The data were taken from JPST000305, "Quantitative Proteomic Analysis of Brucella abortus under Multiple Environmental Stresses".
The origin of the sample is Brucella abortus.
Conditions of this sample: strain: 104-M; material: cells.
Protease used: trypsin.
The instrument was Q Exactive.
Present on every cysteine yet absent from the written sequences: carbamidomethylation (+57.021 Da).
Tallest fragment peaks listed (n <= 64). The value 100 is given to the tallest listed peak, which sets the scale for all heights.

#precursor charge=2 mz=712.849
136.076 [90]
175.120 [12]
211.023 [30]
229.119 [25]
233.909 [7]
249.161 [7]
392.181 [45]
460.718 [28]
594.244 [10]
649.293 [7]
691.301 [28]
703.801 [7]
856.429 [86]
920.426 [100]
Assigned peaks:
| m/z | ion |
|---|---|
| 175.120 | y1+ +R |
| 920.426 | y9+ |
| 460.718 | y9++ |
| 229.119 | b2+ +ID |
| 392.181 | b3+ +Y |
| 856.429 | y9-CH4SO+ |
| 136.076 | immonium Y |
Assignment: IDYLPSSM(ox)GAQAR (90%)
Mods: oxidation on M8
Elemental formula: C60H97N17O21S
Neutral mass: 1423.683 Da